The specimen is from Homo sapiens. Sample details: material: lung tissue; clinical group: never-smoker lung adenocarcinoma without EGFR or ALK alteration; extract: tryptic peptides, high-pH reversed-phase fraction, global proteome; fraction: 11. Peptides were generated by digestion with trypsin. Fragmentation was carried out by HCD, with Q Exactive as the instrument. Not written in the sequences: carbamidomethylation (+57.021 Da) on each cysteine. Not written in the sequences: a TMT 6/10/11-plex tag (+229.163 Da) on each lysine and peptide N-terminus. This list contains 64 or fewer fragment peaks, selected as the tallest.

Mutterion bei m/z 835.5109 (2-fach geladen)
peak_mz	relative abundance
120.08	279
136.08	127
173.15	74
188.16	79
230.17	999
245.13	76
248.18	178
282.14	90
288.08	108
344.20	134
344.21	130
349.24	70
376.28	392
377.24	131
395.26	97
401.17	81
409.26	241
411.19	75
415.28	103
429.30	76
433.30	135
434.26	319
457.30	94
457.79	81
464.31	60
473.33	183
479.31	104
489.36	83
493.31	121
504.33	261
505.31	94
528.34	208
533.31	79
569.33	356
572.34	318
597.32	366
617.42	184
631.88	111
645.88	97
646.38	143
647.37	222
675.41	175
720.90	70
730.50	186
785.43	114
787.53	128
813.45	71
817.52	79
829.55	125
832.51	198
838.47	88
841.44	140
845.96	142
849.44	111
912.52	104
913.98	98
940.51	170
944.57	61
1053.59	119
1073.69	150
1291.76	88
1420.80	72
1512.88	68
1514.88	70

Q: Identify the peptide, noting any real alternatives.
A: FGYPFVIIAGK [99%]

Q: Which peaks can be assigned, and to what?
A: 376.28 (y1 +K), 433.30 (y2 +G), 504.33 (y3 +A), 617.42 (y4 +I), 730.50 (y5 +I), 1073.69 (y8 +PFV), 377.24 (b1 +F), 434.26 (b2 +G), 597.32 (b3 +Y), 841.44 (b5 +PF), 940.51 (b6 +V), 1053.59 (b7 +I), 349.24 (a1), 569.33 (a3), 813.45 (a5), 912.52 (a6), 344.20 (internal PFV), 120.08 (imm(F)), 136.08 (imm(Y)), 230.17 (cleaved tag)